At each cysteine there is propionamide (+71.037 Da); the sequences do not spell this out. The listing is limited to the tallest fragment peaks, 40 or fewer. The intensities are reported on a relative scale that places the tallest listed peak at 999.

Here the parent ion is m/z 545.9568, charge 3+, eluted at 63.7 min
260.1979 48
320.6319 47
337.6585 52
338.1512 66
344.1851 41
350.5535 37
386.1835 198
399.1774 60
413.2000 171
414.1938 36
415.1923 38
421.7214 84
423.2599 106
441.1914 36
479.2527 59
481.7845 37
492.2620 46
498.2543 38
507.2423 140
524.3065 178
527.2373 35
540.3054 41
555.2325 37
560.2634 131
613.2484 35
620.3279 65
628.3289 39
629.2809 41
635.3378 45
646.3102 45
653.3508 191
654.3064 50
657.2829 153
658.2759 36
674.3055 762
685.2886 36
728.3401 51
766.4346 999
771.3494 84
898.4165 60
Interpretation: FQHFNPVLETYIK
Match confidence: very high, 99%
Could also be: none found
Elemental formula: C79H114N18O20; Calculated monoisotopic mass: 1634.8457 Da; Precursor mass error: +1.8 ppm; Explained intensity: 77%; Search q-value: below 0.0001; Neutral mass: 1634.849 Da; Order not shown by the fragments: F1-H3, I12-K13
What each peak is: 766.43 y6 | 674.31 b5 | 386.18 b6^2 | 653.35 y5 | 524.31 y4 | 413.20 b3 | 657.28 b5-NH3 | 560.26 b4 | 423.26 y3 | 771.35 b6 | 399.18 int HFN | 337.66 b5^2 | 260.20 y2 | 492.26 b8^2 | 635.34 y5-H2O | 646.31 a5 | 540.31 int PVLET | 344.19 int LET | 481.78 y8^2 | 527.24 int QHFN

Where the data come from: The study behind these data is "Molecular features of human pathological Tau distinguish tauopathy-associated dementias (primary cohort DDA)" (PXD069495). The origin of the sample is Homo sapiens. Recorded for this sample: material: cerebral cortex; clinical group: chronic traumatic encephalopathy; extract: sarkosyl-insoluble fraction. The enzyme used for digestion was trypsin. Run on timsTOF Pro.